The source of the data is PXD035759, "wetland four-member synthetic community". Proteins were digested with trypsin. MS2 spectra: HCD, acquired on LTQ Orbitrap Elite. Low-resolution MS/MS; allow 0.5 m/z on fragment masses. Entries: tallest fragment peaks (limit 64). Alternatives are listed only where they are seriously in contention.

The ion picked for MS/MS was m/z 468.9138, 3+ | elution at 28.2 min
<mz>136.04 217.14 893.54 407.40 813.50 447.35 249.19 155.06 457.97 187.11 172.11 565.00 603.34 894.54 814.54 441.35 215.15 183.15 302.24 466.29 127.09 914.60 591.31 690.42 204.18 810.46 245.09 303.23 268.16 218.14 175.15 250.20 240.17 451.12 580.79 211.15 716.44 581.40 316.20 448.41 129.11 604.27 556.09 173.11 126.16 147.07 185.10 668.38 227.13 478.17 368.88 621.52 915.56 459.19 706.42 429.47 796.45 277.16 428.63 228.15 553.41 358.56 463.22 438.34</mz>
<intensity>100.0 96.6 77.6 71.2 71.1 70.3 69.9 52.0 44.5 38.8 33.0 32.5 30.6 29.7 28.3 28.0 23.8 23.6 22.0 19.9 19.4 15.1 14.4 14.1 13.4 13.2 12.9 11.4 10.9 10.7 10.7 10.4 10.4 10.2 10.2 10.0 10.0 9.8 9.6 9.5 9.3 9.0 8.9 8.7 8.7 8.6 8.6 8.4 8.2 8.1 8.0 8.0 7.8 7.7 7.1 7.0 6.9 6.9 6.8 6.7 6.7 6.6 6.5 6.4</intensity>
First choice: YIDVTPIHYQR
Assignment confidence: 0.99
Alternatives: nothing close
PTMs: none
Precursor mass error: -0.1 ppm
Matched intensity: 41%
Backbone bonds with an ion: 8 of 10
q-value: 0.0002
Protein match: Nucleotidyl transferase (Ccel_0970, B8I972)
Stretches of unproven order: D3-V4, Y9-Q10
Fragment assignments: 136.04 is immonium Y; 175.15 is y1; 249.19 is a2; 277.16 is b2; 302.24 is y4^2; 358.56 is y5^2; 407.40 is y6^2; 457.97 is y7^2; 466.29 is y3; 565.00 is y9^2; 603.34 is y4; 604.27 is y4 isotope; 621.52 is y10^2; 716.44 is y5; 796.45 is y6-NH3; 813.50 is y6; 814.54 is y6 isotope; 914.60 is y7; 915.56 is y7 isotope